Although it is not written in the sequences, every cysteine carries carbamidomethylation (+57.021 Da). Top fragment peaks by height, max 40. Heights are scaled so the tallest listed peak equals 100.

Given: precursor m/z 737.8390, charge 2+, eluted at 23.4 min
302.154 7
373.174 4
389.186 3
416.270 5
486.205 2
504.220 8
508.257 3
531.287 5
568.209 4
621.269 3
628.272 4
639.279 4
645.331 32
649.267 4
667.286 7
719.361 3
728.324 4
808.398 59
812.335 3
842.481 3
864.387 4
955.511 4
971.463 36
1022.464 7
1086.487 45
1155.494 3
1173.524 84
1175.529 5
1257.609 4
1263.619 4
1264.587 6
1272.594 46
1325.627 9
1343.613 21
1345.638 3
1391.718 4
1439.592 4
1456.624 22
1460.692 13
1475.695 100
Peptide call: MAVSDYYNDQIR
Chance of being right: 99%
Alternative assignments: -
Intensity explained: 65% | Backbone bonds with an ion: 8 of 11
Fragment ions: {"302.154": "b3", "373.174": "int. AVSD", "389.186": "b4", "486.205": "b5-H2O", "504.220": "b5", "531.287": "y4", "628.272": "y10-NH3++", "639.279": "a6", "645.331": "y5", "649.267": "b6-H2O", "667.286": "b6", "808.398": "y6", "812.335": "b7-H2O", "971.463": "y7", "1086.487": "y8", "1155.494": "y9-H2O", "1173.524": "y9", "1272.594": "y10", "1325.627": "y11-H2O", "1343.613": "y11"}

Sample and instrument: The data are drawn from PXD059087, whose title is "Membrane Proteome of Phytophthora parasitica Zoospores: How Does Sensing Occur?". Organism: Phytophthora nicotianae. Sample details: material: zoospore flagella membrane fraction; time: zoospore stage; medium: V8 liquid medium, then 2% water agar for 7 days, zoospores released in water; extract: membrane-enriched (Mem-PER), SDS-PAGE gel band in-gel tryptic digest. Digestion enzyme: trypsin. The mass spectrometer used for acquisition was timsTOF Pro.